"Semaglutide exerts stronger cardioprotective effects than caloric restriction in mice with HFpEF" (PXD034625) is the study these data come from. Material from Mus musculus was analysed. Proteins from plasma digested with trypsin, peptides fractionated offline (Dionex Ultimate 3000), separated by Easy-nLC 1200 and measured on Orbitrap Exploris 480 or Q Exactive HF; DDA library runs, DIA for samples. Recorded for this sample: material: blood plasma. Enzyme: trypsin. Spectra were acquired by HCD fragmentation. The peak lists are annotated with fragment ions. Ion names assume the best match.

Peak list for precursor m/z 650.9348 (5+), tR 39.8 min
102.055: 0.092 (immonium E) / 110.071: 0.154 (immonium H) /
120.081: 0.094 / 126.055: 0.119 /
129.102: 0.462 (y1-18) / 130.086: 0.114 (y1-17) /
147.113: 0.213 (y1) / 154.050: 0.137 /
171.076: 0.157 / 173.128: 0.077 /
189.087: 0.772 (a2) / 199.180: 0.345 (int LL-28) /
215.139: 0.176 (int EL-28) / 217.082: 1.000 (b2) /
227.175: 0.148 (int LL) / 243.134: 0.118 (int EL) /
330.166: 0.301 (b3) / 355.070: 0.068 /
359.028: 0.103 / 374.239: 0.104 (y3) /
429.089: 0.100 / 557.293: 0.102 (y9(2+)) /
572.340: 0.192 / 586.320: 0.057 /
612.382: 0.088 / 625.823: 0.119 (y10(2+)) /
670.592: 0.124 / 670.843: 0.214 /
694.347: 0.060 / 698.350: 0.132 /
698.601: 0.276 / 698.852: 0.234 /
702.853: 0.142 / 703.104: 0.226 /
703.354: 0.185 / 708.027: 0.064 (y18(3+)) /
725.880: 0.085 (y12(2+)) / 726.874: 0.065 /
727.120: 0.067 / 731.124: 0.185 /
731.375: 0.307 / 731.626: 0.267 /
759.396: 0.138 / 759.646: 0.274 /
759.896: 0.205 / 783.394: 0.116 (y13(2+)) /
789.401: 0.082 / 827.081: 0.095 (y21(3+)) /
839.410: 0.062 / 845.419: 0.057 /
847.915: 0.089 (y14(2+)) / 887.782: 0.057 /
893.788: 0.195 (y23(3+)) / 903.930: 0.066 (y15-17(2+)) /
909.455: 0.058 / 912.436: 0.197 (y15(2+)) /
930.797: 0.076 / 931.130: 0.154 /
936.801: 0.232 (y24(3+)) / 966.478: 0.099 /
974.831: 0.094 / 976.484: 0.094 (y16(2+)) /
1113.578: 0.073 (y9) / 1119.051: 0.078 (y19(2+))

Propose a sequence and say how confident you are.
* SELLESLNKDAVKEEDSLHWQRPGDVQK (prob. 99%)